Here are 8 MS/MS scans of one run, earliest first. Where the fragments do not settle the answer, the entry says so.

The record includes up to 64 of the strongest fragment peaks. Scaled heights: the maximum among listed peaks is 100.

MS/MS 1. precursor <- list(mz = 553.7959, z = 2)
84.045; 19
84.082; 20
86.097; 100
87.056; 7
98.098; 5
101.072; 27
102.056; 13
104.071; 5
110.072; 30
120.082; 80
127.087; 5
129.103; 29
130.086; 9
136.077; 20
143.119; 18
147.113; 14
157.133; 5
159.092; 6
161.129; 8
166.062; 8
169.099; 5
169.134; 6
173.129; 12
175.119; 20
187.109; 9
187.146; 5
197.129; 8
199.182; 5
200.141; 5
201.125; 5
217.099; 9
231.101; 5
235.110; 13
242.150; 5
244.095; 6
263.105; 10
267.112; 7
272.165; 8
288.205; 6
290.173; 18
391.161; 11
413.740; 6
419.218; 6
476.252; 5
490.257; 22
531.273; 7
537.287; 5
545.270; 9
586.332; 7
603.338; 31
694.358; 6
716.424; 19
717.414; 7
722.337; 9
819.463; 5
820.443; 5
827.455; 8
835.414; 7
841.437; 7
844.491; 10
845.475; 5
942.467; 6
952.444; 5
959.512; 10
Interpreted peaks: 84.045 (E-H2O immonium), 84.082 (K-NH3 immonium), 86.097 (L/I immonium), 101.072 (Q immonium), 102.056 (E immonium), 120.082 (F immonium), 129.103 (y1-H2O), 130.086 (y1-NH3), 147.113 (y1), 235.110 (a2), 242.150 (internal QL), 244.095 (internal DQ), 263.105 (b2), 272.165 (y2-H2O), 290.173 (y2), 391.161 (b3), 413.740 (y7-H2O++), 419.218 (y3), 490.257 (y4), 603.338 (y5), 716.424 (y6), 827.455 (y7-NH3), 844.491 (y7), 942.467 (b8-H2O), 959.512 (y8)
Interpretation: FDQLLAEE(me)K
Certainty: probable
Other contenders: none
Error: +10.6 ppm
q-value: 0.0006

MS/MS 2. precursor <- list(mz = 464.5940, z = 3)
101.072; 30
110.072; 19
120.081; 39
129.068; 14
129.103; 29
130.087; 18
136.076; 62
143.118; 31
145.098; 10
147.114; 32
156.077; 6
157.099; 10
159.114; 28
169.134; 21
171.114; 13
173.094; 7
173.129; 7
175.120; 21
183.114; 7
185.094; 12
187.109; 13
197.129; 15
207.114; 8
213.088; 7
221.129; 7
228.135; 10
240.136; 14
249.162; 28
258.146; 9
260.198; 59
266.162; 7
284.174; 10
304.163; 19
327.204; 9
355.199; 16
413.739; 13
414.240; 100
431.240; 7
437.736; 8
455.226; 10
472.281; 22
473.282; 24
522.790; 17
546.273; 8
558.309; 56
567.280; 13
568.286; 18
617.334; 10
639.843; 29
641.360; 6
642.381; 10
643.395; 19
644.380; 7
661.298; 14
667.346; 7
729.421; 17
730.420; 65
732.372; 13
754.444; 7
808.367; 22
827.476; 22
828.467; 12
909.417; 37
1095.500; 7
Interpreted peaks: 136.076 (Y immonium), 175.120 (y1), 249.162 (a2), 304.163 (y2), 437.736 (y7++), 522.790 (y9++), 558.309 (y10++), 617.334 (y5), 639.843 (y11++)
Interpretation: LYAGLK(me)DLAEER
Certainty: favoured
Other contenders: LYAGLKD(me)LAEER - outside chance
The peaks do not settle the modification site.

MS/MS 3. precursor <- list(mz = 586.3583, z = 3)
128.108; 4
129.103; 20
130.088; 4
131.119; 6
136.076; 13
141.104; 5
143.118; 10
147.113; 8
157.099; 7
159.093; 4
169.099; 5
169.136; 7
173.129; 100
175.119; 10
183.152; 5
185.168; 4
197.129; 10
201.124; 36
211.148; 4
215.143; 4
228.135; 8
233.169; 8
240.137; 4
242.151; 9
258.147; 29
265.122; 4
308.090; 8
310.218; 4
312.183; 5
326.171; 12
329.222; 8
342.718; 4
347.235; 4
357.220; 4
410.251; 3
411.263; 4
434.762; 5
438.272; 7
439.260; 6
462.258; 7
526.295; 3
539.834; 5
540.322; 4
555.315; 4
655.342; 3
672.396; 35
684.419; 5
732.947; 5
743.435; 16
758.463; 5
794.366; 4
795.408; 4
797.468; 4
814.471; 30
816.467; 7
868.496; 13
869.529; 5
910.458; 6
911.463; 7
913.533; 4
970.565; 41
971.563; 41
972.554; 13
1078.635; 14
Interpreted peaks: 175.119 (y1), 242.151 (b2), 342.718 (y7++), 357.220 (y3-NH3), 434.762 (y9++), 438.272 (b4), 539.834 (y11++), 684.419 (y7), 758.463 (y15++), 868.496 (y9), 1078.635 (y11)
Interpretation: LQPVLQPLPSPGVGGK(me)R
Certainty: outside chance
Other contenders: none

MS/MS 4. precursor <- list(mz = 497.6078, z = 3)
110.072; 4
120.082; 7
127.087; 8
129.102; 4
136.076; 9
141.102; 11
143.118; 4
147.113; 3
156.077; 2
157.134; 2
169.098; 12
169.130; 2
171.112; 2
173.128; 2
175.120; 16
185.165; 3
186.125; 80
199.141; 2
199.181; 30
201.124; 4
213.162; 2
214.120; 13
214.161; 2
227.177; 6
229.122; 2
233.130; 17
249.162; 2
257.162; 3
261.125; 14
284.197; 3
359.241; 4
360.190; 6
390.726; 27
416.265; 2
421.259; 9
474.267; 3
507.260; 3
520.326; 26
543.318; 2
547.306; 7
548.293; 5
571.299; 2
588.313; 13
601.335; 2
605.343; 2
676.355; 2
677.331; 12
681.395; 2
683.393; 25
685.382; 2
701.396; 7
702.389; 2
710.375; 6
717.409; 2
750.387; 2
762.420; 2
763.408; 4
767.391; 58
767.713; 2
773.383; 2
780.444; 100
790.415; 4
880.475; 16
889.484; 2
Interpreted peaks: 136.076 (Y immonium), 175.120 (y1), 229.122 (y4-NH3++), 257.162 (b2), 359.241 (y3), 474.267 (y4), 588.313 (y5), 677.331 (b5), 683.393 (y6-H2O), 701.396 (y6), 762.420 (a6), 773.383 (b6-NH3), 790.415 (b6)
Interpretation: NK(me)YQELINDIAR
Certainty: probable
Other contenders: none
Error: +8.5 ppm
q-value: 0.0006

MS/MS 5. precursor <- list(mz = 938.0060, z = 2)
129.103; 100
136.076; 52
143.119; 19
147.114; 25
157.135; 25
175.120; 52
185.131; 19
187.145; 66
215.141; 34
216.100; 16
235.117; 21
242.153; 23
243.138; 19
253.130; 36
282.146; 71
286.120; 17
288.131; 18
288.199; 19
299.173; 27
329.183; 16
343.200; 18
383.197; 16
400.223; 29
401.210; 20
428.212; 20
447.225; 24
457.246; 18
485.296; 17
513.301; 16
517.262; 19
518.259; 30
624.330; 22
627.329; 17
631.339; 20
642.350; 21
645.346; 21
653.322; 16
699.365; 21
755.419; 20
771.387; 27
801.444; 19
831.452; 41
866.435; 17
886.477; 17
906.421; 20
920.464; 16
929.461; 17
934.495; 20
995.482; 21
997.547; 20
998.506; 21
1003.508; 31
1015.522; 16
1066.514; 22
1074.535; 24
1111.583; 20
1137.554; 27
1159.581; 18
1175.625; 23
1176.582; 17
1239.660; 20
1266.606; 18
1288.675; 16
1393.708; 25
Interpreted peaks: 129.103 (y1-H2O), 147.114 (y1), 187.145 (a2), 215.141 (b2), 343.200 (b3), 383.197 (b4-NH3), 400.223 (b4), 513.301 (b5), 624.330 (b6-H2O), 642.350 (b6), 934.495 (y8)
Interpretation: TLQGLEIE(cam)LQSQLSMK
Certainty: uncertain
Other contenders: TLQGLEIELQSQLSM(cam)K - outside chance; TLQGLE(cam)IELQSQLSMK - outside chance
The peaks do not settle the modification site.

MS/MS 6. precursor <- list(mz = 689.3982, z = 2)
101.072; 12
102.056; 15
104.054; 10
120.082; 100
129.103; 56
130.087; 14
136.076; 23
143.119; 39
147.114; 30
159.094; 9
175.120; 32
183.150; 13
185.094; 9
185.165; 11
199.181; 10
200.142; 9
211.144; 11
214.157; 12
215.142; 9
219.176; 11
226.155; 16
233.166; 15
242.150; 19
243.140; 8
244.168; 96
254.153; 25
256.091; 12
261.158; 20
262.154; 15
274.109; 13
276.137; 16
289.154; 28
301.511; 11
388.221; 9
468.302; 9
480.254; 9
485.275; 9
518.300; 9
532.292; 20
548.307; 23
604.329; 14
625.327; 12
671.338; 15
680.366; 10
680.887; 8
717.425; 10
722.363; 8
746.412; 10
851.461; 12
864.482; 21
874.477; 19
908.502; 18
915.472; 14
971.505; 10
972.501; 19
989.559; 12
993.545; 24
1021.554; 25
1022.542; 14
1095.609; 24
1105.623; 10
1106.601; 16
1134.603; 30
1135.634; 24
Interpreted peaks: 101.072 (a2), 120.082 (F immonium), 129.103 (y1-H2O), 130.087 (y1-NH3), 147.114 (y1), 226.155 (y2-H2O), 244.168 (y2), 276.137 (b3), 518.300 (internal LK(me)DF), 680.887 (prec-NH3++), 874.477 (b8), 993.545 (a9), 1021.554 (b9)
Interpretation: AGFLDLK(me)DFLPK
Certainty: uncertain
Other contenders: AGFLDLKD(me)FLPK - outside chance; AGFLD(me)LKDFLPK - outside chance
The peaks do not settle the modification site.

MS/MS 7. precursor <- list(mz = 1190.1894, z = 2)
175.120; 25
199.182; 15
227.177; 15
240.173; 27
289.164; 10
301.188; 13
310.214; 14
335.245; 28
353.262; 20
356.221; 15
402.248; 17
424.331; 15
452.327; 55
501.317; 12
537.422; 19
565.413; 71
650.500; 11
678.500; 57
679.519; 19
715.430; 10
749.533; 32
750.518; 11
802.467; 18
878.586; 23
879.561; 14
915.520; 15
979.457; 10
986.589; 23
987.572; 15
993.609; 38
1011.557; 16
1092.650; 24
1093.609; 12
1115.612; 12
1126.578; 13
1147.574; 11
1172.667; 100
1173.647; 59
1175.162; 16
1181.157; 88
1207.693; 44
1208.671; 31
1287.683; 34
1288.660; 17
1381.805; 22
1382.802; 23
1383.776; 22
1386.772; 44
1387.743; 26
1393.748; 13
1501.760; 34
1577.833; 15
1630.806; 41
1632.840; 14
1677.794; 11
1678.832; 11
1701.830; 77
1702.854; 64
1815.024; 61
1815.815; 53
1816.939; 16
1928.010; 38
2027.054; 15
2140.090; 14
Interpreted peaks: 175.120 (y1), 199.182 (internal II-CO), 227.177 (internal II), 240.173 (b2), 289.164 (y2), 310.214 (internal PLV), 335.245 (b3-H2O), 353.262 (b3), 402.248 (y3), 424.331 (a4), 452.327 (b4), 501.317 (y4), 565.413 (b5), 650.500 (a6), 678.500 (b6), 749.533 (b7), 802.467 (y7), 878.586 (b8), 986.589 (y9), 993.609 (b9), 1092.650 (b10), 1172.667 (y11), 1181.157 (prec-H2O++), 1207.693 (b11), 1287.683 (y12), 1386.772 (y13), 1393.748 (b13), 1501.760 (y14), 1630.806 (y15), 1928.010 (y18)
Interpretation: K(me)PLVIIAEDVDGEALSTLVLNR
Certainty: favoured
Other contenders: PK(me)LVIIAEDVDGEALSTLVLNR - outside chance
The order of two neighbouring residues is in doubt.

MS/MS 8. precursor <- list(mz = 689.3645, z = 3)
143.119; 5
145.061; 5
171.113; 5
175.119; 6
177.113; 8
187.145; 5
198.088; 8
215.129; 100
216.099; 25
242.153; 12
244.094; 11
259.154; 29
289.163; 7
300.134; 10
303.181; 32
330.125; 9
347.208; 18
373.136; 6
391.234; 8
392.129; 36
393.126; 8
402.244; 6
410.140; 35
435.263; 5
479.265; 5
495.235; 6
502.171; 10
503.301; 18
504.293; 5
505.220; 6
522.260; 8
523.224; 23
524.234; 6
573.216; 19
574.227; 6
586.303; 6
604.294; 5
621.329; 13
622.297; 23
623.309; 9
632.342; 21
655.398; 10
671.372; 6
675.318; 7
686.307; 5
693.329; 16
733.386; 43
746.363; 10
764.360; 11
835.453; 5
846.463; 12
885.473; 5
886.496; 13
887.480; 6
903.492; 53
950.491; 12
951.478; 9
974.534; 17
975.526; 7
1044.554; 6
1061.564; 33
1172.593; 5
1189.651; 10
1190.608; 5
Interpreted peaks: 143.119 (internal VA-CO), 171.113 (internal VA), 175.119 (y1), 198.088 (internal QS-H2O), 216.099 (internal QS), 242.153 (internal IQ), 289.163 (y2), 392.129 (b3-H2O), 402.244 (y3), 410.140 (b3), 503.301 (y4), 505.220 (b4-H2O), 523.224 (b4), 586.303 (y11-H2O++), 622.297 (b5), 632.342 (y5), 675.318 (b6-H2O), 693.329 (b6), 733.386 (y6), 746.363 (b7-H2O), 764.360 (b7), 846.463 (y7), 885.473 (y8-H2O), 903.492 (y8), 974.534 (y9), 1061.564 (y10), 1172.593 (y11-NH3)
Interpretation: (fo)-FSM(ox)LVAAIQSAGLTETLNR
Certainty: probable
Other contenders: none
Error: +9.8 ppm
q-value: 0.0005

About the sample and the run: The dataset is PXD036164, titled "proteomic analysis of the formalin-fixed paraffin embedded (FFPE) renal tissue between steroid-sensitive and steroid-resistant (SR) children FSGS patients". The sample comes from Homo sapiens. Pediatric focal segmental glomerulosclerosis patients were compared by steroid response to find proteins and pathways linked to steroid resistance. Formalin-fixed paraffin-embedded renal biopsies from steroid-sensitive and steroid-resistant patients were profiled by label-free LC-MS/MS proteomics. The sample: material: kidney biopsy, formalin-fixed paraffin-embedded; clinical group: focal segmental glomerulosclerosis (children). Enzyme: trypsin. The instrument was Q Exactive HF, and the fragmentation method was HCD.